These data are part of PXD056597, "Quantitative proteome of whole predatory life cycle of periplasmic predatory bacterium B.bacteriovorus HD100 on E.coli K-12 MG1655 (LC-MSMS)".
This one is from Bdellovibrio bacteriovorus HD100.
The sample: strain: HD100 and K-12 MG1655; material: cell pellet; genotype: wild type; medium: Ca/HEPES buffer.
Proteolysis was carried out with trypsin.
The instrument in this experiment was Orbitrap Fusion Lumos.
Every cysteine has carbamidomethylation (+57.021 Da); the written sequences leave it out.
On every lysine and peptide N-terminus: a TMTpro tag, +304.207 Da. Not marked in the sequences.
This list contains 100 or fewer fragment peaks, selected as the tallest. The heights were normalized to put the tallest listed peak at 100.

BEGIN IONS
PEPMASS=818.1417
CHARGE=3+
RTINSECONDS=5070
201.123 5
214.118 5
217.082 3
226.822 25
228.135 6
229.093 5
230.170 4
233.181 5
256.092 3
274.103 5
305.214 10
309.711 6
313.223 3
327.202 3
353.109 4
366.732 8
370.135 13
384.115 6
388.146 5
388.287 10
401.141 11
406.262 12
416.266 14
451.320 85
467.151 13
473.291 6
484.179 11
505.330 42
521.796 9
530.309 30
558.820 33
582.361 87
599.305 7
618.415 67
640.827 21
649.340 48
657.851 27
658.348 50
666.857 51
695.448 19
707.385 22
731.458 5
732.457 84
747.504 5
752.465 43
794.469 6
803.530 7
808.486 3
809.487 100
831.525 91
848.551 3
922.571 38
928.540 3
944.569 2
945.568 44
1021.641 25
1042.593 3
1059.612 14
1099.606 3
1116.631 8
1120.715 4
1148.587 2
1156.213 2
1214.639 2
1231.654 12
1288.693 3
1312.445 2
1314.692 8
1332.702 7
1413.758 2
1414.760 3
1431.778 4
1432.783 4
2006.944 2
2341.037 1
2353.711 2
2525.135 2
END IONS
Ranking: {"TVINVNNGDTVVLGGLMK": 0.99}
Formula: C95[13C]14H188N24[15N]4O32S | Calculated monoisotopic mass: 2451.4016 Da | Cleavages seen: 17 of 17 | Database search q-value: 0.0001 | From protein: General secretion pathway protein D (gspD, Q6MMM9) | Location: 645-662 | Species: Bdellovibrio bacteriovorus
Ion assignments:
451.320  y1
582.361  y2
695.448  y3
752.465  y4
809.487  y5
922.571  y6
1021.641  y7
1120.715  y8
406.262  b1
505.330  b2
618.415  b3
732.457  b4
831.525  b5
945.568  b6
1059.612  b7
1116.631  b8
1231.654  b9
1332.702  b10
1431.778  b11
928.540  b6-NH3
1042.593  b7-NH3
1099.606  b8-NH3
1214.639  b9-NH3
1314.692  b10-H2O
1413.758  b11-H2O
1414.760  b11-NH3
803.530  a5
201.123  int(TV)
214.118  int(NV)
217.082  int(DT)
228.135  int(IN)
229.093  int(NN)
256.092  int(GDT-H2O)
274.103  int(GDT)
327.202  int(VIN)
388.146  int(NGDT)
401.141  int(NNGD)
305.214  whole tag
1432.783  b11 13C